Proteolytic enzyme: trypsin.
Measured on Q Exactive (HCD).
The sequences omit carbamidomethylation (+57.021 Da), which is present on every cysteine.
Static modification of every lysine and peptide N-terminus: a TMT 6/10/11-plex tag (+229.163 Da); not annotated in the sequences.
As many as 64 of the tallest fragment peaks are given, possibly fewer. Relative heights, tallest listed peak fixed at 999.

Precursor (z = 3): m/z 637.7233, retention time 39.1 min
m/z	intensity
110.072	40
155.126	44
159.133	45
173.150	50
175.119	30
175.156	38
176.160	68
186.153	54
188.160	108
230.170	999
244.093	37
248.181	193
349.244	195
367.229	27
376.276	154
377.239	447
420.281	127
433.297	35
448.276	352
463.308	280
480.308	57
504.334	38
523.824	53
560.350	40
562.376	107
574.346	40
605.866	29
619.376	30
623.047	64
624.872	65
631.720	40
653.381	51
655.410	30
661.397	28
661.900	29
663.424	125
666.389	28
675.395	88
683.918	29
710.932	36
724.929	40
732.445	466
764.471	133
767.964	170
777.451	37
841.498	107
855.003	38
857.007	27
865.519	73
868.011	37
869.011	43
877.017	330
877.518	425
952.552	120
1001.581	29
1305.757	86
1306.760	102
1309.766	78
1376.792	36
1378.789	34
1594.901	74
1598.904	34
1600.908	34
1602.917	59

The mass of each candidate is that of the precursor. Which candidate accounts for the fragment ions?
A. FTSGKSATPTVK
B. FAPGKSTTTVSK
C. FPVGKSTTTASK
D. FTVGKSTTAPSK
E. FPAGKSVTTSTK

Option B, FAPGKSTTTVSK. Totals of matched b and y ions: 3 for A, 19 for B, 5 for C, 7 for D and 9 for E.

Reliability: 0.99
Fragment matches:
376.276  y1 +K
463.308  y2 +S
562.376  y3 +V
663.424  y4 +T
764.471  y5 +T
865.519  y6 +T
952.552  y7 +S
655.410  y8²⁺ +K
683.918  y9²⁺ +G
732.445  y10²⁺ +P
767.964  y11²⁺ +A
377.239  b1 +F
448.276  b2 +A
480.308  b5²⁺ +PGK
523.824  b6²⁺ +S
574.346  b7²⁺ +T
624.872  b8²⁺ +T
675.395  b9²⁺ +T
724.929  b10²⁺ +V
666.389  b9-H2O²⁺
349.244  a1
420.281  a2
631.720  parent-H2O³⁺
230.170  cleaved tag